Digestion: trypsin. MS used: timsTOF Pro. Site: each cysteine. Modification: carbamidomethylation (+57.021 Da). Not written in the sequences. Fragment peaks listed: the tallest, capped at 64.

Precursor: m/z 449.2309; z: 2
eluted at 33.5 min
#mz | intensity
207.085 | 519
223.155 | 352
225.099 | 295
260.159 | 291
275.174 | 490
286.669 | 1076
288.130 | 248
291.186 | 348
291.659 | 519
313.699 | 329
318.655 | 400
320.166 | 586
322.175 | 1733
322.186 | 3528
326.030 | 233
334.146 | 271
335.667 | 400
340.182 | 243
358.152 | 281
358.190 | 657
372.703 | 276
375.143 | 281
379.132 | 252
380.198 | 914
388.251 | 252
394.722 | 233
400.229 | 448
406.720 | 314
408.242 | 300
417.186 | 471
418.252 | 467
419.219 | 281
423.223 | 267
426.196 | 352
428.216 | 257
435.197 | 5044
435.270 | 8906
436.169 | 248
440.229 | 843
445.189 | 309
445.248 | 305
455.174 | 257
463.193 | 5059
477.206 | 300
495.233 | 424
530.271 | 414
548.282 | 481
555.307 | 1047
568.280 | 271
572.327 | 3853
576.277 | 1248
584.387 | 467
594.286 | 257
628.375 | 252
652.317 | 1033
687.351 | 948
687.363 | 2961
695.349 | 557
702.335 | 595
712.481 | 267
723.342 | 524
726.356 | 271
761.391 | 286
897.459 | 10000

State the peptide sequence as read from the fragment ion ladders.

The precursor at m/z 449.2309, charge 2+, has a neutral mass of 896.447 Da.

y series from the C-terminal end, starting value H2O + H+ (19.018):
y2 322.186: +303.168 = tentatively F + R, order unknown
y3 435.270: +113.084 = L/I
y4 572.327: +137.057 = H
y5 687.363: +115.036 = D
Delta mass, final y ion to intact peptide (MH+): 210.09 = residues left unassigned

The b ladder begins at 1.007 (a proton) and is read from the N-terminus:
b? 463.193: +462.186 = residues left unassigned
b? 576.277: +113.084 = L/I
b? 723.342: +147.065 = F
MH+ - H2O - last b ion: 156.10 = R

What the steps support is [210.09 Da]DHLFR; they leave the rest open. L is written for L/I.

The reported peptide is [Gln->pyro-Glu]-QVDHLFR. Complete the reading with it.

210.09 Da is [Gln->pyro-Glu]-QV, whose residues add up to 210.100.
The peptide's calculated mass is 896.450 Da.

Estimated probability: 0.99
What each peak is:
897.459: p
435.270: y3
463.193: b4
435.197: a4
572.327: y4
322.186: y2
687.363: y5
576.277: b5
286.669: y4++
555.307: y4-NH3
440.229: p-H2O++
695.349: a6
723.342: b6
548.282: a5
335.667: y5-NH3++